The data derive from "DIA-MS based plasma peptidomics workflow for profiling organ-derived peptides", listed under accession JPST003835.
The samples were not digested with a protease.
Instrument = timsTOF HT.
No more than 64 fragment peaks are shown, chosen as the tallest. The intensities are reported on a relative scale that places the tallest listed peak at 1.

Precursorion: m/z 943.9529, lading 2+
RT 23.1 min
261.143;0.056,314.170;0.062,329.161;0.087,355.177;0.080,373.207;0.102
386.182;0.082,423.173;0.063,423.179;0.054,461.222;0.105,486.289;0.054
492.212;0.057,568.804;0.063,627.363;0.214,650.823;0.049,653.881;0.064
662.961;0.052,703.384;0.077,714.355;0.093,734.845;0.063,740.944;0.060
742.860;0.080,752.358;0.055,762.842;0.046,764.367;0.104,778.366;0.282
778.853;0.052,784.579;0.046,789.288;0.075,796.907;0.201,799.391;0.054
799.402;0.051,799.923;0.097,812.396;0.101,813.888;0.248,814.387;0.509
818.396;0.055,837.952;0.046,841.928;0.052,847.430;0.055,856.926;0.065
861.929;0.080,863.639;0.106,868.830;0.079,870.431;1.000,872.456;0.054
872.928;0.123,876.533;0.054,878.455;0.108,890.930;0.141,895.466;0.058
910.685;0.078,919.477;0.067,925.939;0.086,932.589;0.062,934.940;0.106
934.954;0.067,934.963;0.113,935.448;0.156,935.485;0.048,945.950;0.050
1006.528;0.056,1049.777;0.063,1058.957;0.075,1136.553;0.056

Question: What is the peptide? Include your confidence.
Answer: AAWGKIGGHGAEYGAEALE (0.99)

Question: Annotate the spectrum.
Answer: 261.143 is y2 | 314.170 is y3-H2O | 329.161 is b3 | 386.182 is b4 | 461.222 is y4 | 627.363 is b6 | 742.860 is y15-NH3^2+ | 752.358 is y7 | 778.366 is b16^2+ | 813.888 is b17^2+ | 861.929 is b18-NH3^2+ | 870.431 is b18^2+ | 872.928 is y17^2+ | 878.455 is b9 | 934.954 is parent-H2O^2+ | 935.448 is parent-NH3^2+ | 935.485 is b10 | 1006.528 is b11

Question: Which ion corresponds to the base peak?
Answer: For m/z 870.431, the assignment is b18^2+: the first 18 residues (AAWGKIGGHGAEYGAEAL), charge 2+.

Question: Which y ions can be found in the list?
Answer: y2, y4, y7 and y17.

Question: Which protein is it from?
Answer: Hemoglobin subunit alpha (Hba, P01942), residues 13 to 31 (other genes whose proteins hold it: 5).

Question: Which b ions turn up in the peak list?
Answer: b3, b4, b6, b9, b10, b11, b16, b17 and b18.